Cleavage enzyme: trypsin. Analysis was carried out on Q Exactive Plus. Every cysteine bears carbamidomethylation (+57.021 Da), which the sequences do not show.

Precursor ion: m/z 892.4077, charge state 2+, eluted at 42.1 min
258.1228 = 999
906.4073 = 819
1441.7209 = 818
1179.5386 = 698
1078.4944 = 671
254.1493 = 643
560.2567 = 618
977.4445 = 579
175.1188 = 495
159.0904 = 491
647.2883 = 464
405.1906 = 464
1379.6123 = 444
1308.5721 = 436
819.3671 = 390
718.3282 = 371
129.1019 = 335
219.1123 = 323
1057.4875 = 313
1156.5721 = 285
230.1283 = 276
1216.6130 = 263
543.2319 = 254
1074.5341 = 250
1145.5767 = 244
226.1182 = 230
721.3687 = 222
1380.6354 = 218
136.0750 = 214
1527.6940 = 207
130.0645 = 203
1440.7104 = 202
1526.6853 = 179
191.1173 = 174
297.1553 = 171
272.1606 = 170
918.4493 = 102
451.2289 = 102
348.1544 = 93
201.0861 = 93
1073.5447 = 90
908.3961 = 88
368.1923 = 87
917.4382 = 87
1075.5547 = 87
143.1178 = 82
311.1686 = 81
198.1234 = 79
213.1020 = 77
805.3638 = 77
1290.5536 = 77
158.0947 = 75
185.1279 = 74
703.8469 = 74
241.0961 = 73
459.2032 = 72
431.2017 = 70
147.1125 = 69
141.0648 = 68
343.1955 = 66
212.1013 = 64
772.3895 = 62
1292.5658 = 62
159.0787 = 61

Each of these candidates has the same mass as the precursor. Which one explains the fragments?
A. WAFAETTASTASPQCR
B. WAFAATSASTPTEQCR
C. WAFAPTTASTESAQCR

Answer: A
The b and y ion matches total 14 for A, 6 for B and 6 for C.

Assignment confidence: very high
Marked peaks:
  158.09 y1-NH3
  159.09 imm W
  175.12 y1
  191.12 internal AF-CO
  198.12 internal PQ-CO
  201.09 internal AE
  219.11 internal AF
  226.12 internal PQ
  230.13 a2
  258.12 b2
  348.15 internal FAE
  405.19 b3
  543.23 y4-NH3
  560.26 y4
  647.29 y5
  718.33 y6
  819.37 y7
  906.41 y8
  977.44 y9
  1078.49 y10
  1179.54 y11
  1308.57 y12
  1379.61 y13
  1526.69 y14
  1527.69 y14 iso1
Looks chimeric with: GTLAPQAAGVIHTDFER, charge 2, m/z 891.96; its peaks: b3 272.16, b4 343.20, y3 451.23, y7 917.44, y13 1440.71